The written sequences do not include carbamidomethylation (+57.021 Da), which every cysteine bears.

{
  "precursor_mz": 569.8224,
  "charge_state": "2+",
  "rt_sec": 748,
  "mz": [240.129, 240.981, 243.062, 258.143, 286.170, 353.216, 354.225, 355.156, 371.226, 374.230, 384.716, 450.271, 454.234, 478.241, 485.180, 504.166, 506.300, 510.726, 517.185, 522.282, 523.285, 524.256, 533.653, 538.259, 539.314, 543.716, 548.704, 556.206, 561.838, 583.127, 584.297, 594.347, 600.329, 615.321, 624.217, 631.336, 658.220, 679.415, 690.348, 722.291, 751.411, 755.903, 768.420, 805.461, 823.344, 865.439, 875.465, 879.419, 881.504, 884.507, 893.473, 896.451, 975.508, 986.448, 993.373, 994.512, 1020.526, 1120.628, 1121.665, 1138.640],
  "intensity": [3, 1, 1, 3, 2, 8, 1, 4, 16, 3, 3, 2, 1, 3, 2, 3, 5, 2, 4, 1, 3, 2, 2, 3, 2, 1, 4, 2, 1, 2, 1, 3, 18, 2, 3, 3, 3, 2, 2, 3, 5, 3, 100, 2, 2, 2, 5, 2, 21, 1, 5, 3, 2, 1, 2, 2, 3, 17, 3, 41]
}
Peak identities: y6 at 600.329 | y8 +PA at 768.420 | y8(2+) at 384.716 | y9 +L at 881.504 | b2 +EK at 258.143 | b3 +L at 371.226 | b5 +PA at 539.314 | b9 at 893.473 | b2-H2O at 240.129 | b3-H2O at 353.216 | b4-H2O at 450.271 | b9-H2O at 875.465 | b10-NH3 at 975.508 | precursor at 1138.640 | int PAAD at 355.156
Best match: EKLPAPAADVK
Confidence: 0.90
Mods: none
Chemical formula: C51H87N13O16
Error: -8.0 ppm
Cleavages seen: 4 of 10
From protein: NADH-cytochrome b5 reductase (PDIGIT_LOCUS14039, A0A9W4US58)
Organism: Periconia digitata
Residues the ladder does not order: E1-K2, P4-A5, P6-D9, V10-K11

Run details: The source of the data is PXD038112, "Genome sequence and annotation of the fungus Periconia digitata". Sample origin: Periconia digitata. Cleaved with trypsin. Instrument: timsTOF Pro.